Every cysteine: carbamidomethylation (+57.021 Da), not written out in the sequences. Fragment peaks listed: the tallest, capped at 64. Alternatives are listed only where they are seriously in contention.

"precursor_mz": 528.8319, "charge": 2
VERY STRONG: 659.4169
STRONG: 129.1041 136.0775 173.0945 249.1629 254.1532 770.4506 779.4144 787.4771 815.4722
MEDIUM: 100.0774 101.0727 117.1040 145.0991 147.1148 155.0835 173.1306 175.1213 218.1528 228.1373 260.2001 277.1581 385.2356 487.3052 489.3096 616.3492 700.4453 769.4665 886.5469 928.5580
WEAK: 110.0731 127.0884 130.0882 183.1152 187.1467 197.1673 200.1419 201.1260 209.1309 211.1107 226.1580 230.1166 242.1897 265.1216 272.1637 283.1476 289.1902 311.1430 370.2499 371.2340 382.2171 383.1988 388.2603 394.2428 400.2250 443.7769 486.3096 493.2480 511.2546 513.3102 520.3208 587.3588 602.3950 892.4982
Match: KIDLTTPIR
Assignment confidence: 90%
Also possible: none close
Elemental formula: C47H85N13O14; Explained intensity: 11%; Bonds covered: 7 of 8; Residues the ladder does not order: T6-P7
Peak labels:
ion	m/z
y1+	175.12
b2+	242.19
b7++	385.24
y4+	486.31
prec-NH3++	520.32
y5+	587.36
y6+	700.45
y7+	815.47
y8+	928.56
Probable second peptide in the scan: ATVQGLTQLK (2+, m/z 529.82): y1+ 147.11, b2+ 173.09, y2+ 260.20, b3+ 272.16, y3+ 388.26, b4+ 400.23, y4+ 489.31, y5+ 602.40, y6+ 659.42, y7+ 787.48, y8+ 886.55

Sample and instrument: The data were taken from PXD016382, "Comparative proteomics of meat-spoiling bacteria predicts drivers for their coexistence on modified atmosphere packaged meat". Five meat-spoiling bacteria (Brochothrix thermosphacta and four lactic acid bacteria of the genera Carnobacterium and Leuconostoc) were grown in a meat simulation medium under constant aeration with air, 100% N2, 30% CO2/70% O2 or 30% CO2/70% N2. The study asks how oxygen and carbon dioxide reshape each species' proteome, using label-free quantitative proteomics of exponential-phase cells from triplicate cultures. The sample: material: bacterial cells; medium: meat simulation medium; time: exponential growth phase. Digested with trypsin. These are HCD spectra acquired on Q Exactive HF-X.